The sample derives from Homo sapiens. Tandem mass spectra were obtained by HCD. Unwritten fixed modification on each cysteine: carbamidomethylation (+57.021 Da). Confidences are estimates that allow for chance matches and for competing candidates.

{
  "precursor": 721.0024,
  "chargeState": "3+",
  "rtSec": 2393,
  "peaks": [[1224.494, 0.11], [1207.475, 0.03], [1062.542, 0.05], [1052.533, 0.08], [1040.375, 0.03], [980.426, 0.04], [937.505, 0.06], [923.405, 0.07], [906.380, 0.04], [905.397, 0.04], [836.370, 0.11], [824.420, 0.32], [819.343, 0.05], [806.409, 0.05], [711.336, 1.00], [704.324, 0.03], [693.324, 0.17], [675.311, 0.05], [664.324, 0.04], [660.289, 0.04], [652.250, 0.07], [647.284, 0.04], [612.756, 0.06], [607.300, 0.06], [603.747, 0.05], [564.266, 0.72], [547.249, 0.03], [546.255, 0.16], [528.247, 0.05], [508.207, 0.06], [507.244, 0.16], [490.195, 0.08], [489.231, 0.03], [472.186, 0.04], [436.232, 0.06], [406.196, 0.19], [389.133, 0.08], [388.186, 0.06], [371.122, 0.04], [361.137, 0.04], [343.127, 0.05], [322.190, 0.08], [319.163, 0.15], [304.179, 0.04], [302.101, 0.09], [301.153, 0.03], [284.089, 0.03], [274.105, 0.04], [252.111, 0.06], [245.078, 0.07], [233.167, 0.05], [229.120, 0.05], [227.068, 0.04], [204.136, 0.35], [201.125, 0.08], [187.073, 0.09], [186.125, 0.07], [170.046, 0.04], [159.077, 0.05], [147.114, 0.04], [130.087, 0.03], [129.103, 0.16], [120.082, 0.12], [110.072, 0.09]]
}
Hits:
* ALHNGNGGDSGEDLLFGTSDGK (secure)
Modified residues: none
Formula: C89H137N27O36
Cleavages seen: 17 of 21
Source protein: BBSome complex member BBS7 (BBS7, Q8IWZ6)
Location: 194-215
Neutral mass: 2159.985 Da
Order not shown by the fragments: A1-H3, G5-N6, G8-D9
Fragment annotation:
Imm-H: 110.072
Imm-F: 120.082
y1-H2O: 129.103
y1-NH3: 130.087
y1: 147.114
internal-GT: 159.077
y2-H2O: 186.125
internal-GE: 187.073
internal-DL-CO: 201.125
y2: 204.136
internal-ED-H2O: 227.068
internal-DL: 229.120
internal-ED: 245.078
internal-HN: 252.111
internal-SGE: 274.105
internal-GED-H2O: 284.089
y3-H2O: 301.153
internal-GED: 302.101
b3-H2O: 304.179
y3: 319.163
b3: 322.190
internal-GTSD: 361.137
y4-H2O: 388.186
internal-DSGE: 389.133
y4: 406.196
b4: 436.232
y5-H2O: 489.231
y5: 507.244
y6-H2O: 546.255
y6: 564.266
b13-H2O²⁺: 603.747
b6: 607.300
b13²⁺: 612.756
b14-H2O²⁺: 660.289
b7: 664.324
y7-H2O: 693.324
y7: 711.336
y8-H2O: 806.409
b9-NH3: 819.343
y8: 824.420
b9: 836.370
b10-H2O: 905.397
b10-NH3: 906.380
b10: 923.405
y9: 937.505
b11: 980.426
y10: 1052.533
b13-NH3: 1207.475
b13: 1224.494